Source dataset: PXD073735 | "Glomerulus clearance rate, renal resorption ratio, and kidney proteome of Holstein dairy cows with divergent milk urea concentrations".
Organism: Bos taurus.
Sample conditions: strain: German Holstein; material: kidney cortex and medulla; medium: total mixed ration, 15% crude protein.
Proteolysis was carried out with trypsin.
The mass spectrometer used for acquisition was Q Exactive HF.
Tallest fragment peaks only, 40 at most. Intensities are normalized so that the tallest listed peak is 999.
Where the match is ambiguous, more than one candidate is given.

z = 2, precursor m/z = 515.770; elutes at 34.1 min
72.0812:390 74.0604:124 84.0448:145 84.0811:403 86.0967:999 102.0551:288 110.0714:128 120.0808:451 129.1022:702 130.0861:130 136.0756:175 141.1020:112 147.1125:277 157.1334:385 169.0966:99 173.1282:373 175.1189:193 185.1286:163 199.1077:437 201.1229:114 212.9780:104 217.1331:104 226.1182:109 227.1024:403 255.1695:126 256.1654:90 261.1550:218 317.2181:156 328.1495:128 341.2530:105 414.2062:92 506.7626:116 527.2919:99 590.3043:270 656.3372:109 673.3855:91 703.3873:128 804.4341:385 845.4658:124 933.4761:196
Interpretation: PETITWQR
ID confidence: confident
Close rivals: none
Molecular formula: C46H71N13O14
Backbone bonds with an ion: 5 of 7
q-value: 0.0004
From protein: C-1-tetrahydrofolate synthase, cytoplasmic (MTHFD1, A4FUD0)
Location: 525-532
Termini: one end was not made by the enzyme
Peak identities: immonium T 74.0604; immonium E-H2O 84.0448; immonium L/I 86.0967; immonium E 102.0551; y1 175.1189; a2 199.1077; b2 227.1024; b3 328.1495; precursor-H2O 2+ 506.7626; y4 590.3043; y5 703.3873; y6 804.4341; y7 933.4761